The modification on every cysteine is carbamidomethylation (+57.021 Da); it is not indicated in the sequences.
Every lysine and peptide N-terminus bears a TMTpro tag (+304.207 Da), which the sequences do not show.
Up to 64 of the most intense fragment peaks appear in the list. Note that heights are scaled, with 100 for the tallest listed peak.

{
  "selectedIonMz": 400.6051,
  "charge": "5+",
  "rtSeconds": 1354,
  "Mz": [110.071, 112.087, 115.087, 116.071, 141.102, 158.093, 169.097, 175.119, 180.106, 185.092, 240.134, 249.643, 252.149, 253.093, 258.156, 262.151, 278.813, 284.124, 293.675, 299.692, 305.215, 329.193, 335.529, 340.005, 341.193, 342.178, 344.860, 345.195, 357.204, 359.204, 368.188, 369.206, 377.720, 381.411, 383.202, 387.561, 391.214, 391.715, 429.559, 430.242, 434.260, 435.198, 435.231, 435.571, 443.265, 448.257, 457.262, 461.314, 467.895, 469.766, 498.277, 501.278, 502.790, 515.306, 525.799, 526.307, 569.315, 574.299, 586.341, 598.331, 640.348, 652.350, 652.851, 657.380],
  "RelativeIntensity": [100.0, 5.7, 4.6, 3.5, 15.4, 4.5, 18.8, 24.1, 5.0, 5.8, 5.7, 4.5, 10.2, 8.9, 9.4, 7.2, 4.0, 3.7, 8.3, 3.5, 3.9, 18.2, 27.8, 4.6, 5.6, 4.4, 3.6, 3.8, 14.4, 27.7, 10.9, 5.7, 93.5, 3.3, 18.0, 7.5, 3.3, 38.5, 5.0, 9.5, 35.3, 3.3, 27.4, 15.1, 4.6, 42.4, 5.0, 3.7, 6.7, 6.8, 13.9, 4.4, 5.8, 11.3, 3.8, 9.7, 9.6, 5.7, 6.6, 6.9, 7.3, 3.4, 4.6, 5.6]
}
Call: RRHDS[+79.9663]LHDPAAPSR
Certainty: firm, 99%
Modified residues: phosphorylation on S5
Elemental formula: C74[13C]7H133N28[15N]2O27P
Mass error: +1.1 ppm
Matched intensity: 31%
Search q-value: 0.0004
Source protein: Ankyrin repeat and SAM domain-containing protein 1A (ANKS1A, Q92625)
Residues: 883-896
Organism: Homo sapiens
Identified fragments:
110.071 → imm. H
359.204 → y3+
175.119 → y1+
526.307 → b6-H3PO4++
430.242 → y4+
262.151 → y2+
598.331 → y6+
469.766 → b5-H3PO4++
467.895 → b8+++
240.134 → internal PAA
112.087 → imm. R-NH3
341.193 → y3-H2O+
180.106 → y3++
652.851 → b8-H3PO4++ 13C
158.093 → y1-NH3+
342.178 → y3-NH3+
501.278 → y5+
305.215 → whole tag
284.124 → internal DPA
461.314 → b1+
652.350 → b8-H3PO4++

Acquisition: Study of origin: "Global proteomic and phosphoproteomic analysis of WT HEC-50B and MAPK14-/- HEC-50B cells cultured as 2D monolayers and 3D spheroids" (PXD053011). Biological source: Homo sapiens. Conditions of this sample: strain: HEC-50B; material: cells; time: 12 days culture; extract: phosphopeptides (Fe-NTA enrichment); mixed conditions: wild type and MAPK14 knockout, 2D monolayer and 3D spheroid; fraction: 1. Digested with trypsin. Run on Orbitrap Exploris 480, fragmented with HCD.